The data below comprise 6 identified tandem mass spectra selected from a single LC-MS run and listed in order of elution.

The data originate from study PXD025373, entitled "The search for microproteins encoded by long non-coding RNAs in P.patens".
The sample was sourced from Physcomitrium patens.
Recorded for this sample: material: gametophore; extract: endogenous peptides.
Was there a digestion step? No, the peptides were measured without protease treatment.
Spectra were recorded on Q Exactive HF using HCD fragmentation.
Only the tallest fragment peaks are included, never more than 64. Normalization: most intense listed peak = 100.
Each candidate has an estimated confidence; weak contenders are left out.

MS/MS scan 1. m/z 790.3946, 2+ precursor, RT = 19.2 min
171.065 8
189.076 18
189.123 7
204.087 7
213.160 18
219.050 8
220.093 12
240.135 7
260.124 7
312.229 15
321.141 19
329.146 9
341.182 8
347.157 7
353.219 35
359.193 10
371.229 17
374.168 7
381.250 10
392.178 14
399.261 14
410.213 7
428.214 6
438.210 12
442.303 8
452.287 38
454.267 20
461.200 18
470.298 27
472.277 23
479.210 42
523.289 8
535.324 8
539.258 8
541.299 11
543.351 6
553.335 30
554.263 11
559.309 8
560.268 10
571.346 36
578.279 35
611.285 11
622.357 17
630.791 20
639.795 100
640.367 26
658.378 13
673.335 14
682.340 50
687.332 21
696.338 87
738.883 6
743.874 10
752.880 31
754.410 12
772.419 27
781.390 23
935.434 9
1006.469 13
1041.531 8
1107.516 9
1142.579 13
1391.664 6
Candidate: ATAGHTTGTHATGGGLLG (0.99)
Marked peaks: y2 at 189.123, internal TTG at 260.124, a5 at 410.213, b5 at 438.210, b6 at 539.258, b12^2 at 554.263, b14^2 at 611.285, b15-18^2 at 630.791, b15^2 at 639.795, b16-18^2 at 687.332, b16^2 at 696.338, b17-18^2 at 743.874, b17^2 at 752.880, precursor-18^2 at 781.390, b10 at 935.434, b11 at 1006.469, y12 at 1041.531, b12 at 1107.516, y13 at 1142.579, b16 at 1391.664

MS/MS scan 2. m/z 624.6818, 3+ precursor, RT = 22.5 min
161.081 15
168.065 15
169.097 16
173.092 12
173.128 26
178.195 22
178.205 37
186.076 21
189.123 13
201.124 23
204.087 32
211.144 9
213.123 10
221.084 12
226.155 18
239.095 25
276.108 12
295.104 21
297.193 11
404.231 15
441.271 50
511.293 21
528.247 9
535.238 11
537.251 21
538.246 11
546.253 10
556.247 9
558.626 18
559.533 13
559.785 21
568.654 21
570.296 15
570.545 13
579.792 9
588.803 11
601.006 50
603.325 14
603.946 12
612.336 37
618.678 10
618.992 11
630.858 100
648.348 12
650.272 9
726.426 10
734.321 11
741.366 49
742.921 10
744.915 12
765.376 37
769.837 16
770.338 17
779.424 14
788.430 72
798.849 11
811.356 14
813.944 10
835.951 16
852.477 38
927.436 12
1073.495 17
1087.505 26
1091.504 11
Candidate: APKSIDWREKGAVTSVK (0.90)
Marked peaks: b2 at 169.097, b3 at 297.193, y15^3 at 568.654, y16^3 at 601.006, b6 at 612.336, precursor-18^3 at 618.678, y11^2 at 630.858, y13^2 at 744.915, y14-18^2 at 779.424, y14^2 at 788.430, y15^2 at 852.477

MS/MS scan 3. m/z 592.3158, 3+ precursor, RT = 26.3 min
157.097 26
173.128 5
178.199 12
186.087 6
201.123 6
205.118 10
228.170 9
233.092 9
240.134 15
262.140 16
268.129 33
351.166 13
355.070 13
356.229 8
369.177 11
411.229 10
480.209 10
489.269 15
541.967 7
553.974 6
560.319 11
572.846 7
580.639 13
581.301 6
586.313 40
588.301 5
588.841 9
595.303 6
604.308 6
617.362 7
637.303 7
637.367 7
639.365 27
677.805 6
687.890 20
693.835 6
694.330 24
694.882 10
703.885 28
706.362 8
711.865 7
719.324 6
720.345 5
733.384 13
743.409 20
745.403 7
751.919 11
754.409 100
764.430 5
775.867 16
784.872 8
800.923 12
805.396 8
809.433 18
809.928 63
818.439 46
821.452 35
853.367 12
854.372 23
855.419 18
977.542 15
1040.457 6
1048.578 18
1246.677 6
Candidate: SVAEKDPARFKLDAVE (0.85)
Marked peaks: b3-18 at 240.134, b4-18 at 369.177, y7^2 at 411.229, y8^2 at 489.269, precursor-18^3 at 586.313, y12^2 at 694.882, y7 at 821.452, y8 at 977.542, y9 at 1048.578

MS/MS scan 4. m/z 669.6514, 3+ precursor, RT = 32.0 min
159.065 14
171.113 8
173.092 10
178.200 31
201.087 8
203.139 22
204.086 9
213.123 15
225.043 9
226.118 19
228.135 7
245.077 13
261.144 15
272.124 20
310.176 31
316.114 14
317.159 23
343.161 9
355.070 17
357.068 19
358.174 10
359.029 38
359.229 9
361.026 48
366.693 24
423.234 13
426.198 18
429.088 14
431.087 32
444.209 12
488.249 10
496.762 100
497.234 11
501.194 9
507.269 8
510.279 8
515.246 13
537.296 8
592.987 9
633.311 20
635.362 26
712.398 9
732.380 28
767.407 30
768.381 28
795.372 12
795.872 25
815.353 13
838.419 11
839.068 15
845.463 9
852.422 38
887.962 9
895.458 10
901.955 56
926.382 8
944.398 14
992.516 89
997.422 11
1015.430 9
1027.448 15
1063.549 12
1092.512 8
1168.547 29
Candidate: AAEATAGQDEAPQGNVHVLE (0.99)
Marked peaks: y2 at 261.144, b3 at 272.124, internal DEA at 316.114, b4 at 343.161, internal TAGQ at 358.174, b5-18 at 426.198, b5 at 444.209, y9-17^2 at 488.249, y9^2 at 496.762, b6-18 at 497.234, b6 at 515.246, internal PQGNVH at 633.311, y7 at 767.407, b9 at 815.353, y8 at 895.458, b10-18 at 926.382, b10 at 944.398, y9 at 992.516, b11-18 at 997.422, b11 at 1015.430, y10 at 1063.549

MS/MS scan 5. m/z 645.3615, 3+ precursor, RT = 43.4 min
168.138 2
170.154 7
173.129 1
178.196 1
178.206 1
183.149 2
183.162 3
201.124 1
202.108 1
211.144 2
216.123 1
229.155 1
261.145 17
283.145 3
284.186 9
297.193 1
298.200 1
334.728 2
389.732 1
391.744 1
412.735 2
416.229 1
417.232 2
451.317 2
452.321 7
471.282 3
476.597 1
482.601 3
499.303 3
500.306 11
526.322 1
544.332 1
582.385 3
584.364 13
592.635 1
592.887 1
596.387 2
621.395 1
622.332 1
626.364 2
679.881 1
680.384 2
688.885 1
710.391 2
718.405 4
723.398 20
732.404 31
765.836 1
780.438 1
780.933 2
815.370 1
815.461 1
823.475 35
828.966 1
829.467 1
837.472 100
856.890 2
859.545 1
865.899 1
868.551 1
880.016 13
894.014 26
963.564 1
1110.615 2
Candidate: LERLNPTPRPTTSPLLE (0.90)
Marked peaks: internal PL-28 at 183.149, internal PL at 211.144, y2 at 261.145, b7^2 at 412.735, y4 at 471.282, b5 at 626.364, b12-18^2 at 679.881, b12-18^2 iso1 at 680.384, b12^2 at 688.885, b13-18^2 at 723.398, b13^2 at 732.404, b14^2 at 780.933, b15-17^2 at 828.966, b15-17^2 iso1 at 829.467, b15^2 at 837.472, b16^2 at 894.014, y10 at 1110.615

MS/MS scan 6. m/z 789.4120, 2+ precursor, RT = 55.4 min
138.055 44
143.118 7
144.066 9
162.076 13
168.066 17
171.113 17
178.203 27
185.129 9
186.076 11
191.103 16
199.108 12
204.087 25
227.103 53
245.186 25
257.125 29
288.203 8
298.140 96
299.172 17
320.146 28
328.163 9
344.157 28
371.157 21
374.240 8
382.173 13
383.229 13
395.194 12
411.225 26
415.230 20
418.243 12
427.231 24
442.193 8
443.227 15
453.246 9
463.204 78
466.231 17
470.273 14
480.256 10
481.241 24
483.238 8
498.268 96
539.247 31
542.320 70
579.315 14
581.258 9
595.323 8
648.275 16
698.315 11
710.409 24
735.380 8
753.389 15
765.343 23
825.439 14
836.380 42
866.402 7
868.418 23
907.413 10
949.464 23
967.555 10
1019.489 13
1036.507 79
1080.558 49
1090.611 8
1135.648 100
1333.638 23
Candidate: AVQQAPSADPAPEALL (0.99)
Marked peaks: a2 at 143.118, b2 at 171.113, y2 at 245.186, internal APE at 298.140, b3 at 299.172, internal QQA at 328.163, internal PSAD at 371.157, internal PAPE at 395.194, internal PEAL at 411.225, b4 at 427.231, internal PAPEA at 466.231, a5 at 470.273, b5-18 at 480.256, b5-17 at 481.241, b5 at 498.268, internal PSADPA at 539.247, y5 at 542.320, internal PAPEAL at 579.315, b6 at 595.323, y7 at 710.409, b8-18 at 735.380, b8 at 753.389, y8 at 825.439, b9 at 868.418, b11-17 at 1019.489, b11 at 1036.507, y11 at 1080.558, b14 at 1333.638